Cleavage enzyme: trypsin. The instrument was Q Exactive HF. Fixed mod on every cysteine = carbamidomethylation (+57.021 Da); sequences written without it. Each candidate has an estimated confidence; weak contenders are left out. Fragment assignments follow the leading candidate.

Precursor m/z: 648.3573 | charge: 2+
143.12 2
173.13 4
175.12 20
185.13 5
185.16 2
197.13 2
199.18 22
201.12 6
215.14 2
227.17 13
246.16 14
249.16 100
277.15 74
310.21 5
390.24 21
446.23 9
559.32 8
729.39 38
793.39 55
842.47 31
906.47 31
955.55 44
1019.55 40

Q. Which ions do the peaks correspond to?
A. LS-CO internal 173.13, y1 175.12, LA internal 185.13, IL-CO internal 199.18, LS internal 201.12, IL internal 227.17, y2 246.16, a2 249.16, b2 277.15, b3 390.24, y4 446.23, y5 559.32, y7-CH4SO 729.39, y7 793.39, y8-CH4SO 842.47, y8 906.47, y9-CH4SO 955.55, y9 1019.55

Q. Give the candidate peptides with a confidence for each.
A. YILLSM(ox)LAQ(deam)AR - confident, 98%